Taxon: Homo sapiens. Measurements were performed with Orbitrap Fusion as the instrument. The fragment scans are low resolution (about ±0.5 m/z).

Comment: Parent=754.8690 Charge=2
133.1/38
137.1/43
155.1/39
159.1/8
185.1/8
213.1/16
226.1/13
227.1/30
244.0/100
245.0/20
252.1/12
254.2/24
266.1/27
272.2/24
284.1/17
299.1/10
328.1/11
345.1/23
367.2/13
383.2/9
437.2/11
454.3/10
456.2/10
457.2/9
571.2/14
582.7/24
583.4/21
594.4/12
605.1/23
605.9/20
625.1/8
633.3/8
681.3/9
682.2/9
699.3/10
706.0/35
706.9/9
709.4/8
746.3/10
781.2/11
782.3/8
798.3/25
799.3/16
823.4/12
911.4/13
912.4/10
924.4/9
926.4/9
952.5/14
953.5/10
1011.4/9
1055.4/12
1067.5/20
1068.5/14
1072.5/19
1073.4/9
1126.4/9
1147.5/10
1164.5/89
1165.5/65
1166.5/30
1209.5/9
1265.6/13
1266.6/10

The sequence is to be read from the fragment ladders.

The 2+ precursor at m/z 754.8690 corresponds to a neutral mass of 1507.723 Da.

Stepping through the y ions from the C-terminus, beginning from water plus a proton (19.018):
y? 155.1: +136.1 = an unread stretch
y? 254.2: +99.1 = V
y? 367.2: +113.0 = L/I
y? 594.4: +227.2 = a gap (could be A + R, or K/Q + V, or L/I + N, in either order)
y? 709.4: +115.0 = D
y? 823.4: +114.0 = N
y? 952.5: +129.1 = E
y? 1067.5: +115.0 = D
y? 1164.5: +97.0 = P
y? 1265.6: +101.1 = T
Delta (MH+ - last y): 243.1 = a gap (could be D + K/Q, or E + N, or G + W, or R + S, in either order)

b ladder as read from the N-terminus, with a proton (1.007) as the base:
b2 244.0: +243.0 = a gap (could be D + K/Q, or E + N, or G + W, or R + S, in either order)
b3 345.1: +101.1 = T

From these steps alone: [243.0]TPDEND[227.2]LV[136.1]. Mass does not tell L from I, so L stands for either.

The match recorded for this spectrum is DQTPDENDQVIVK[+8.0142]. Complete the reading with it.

Gap 243.0 -> DQ (243.086)
Gap 227.2 -> QV (227.127)
Gap 136.1 -> K[+8.0142] (136.109)
The whole peptide comes to 1507.725 Da, against 1507.723 measured.

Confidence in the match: 0.99
Explained peaks:
- b2+, 244.0
- y10+, 1164.5
- y10+ 13C, 1165.5
- y1-H2O+, 137.1
- y1+, 155.1
- b2-NH3+, 227.1
- y10++, 582.7
- y2+, 254.2
- b3+, 345.1
- y9+, 1067.5
- y9+ 13C, 1068.5
- y8+, 952.5
- y3+, 367.2
- y11+, 1265.6
- b2-H2O+, 226.1
- y5+, 594.4
- y7+, 823.4
- b3-NH3+, 328.1
- y10-NH3+, 1147.5
- y11+ 13C, 1266.6
- y8+ 13C, 953.5
- y6+, 709.4
- y11++, 633.3